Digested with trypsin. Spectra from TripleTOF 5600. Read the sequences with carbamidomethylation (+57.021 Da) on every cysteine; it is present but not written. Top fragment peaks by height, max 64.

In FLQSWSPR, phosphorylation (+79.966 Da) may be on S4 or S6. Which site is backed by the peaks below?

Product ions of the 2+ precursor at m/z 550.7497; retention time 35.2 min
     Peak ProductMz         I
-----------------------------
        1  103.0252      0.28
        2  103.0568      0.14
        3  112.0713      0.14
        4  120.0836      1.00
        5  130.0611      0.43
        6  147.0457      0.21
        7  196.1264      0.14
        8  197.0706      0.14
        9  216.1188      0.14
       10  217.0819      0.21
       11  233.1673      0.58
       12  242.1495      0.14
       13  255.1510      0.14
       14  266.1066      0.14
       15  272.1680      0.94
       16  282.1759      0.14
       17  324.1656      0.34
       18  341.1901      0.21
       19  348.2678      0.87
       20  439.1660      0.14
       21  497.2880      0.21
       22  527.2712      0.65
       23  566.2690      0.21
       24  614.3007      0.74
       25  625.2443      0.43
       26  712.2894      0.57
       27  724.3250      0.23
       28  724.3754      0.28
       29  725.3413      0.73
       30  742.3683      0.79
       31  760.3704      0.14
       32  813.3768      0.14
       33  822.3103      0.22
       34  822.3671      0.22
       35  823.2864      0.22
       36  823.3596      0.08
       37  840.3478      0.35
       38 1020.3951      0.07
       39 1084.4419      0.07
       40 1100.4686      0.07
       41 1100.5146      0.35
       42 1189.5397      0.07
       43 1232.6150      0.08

On the basis of y3 at 439.1660 and y4 at 625.2443, the site that fits is S6, not S4. The modification is assigned to S6: FLQSWS(ph)PR.

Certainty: 99%
Fragment matches:
mz,ion
120.08,imm. F
272.17,y2
742.37,y6-H3PO4
614.30,y5-H3PO4
527.27,y4-H3PO4
233.17,a2
712.29,y5
625.24,y4
840.35,y6
822.31,y6-H2O
341.19,y3-H3PO4
242.15,internal-LQ
439.17,y3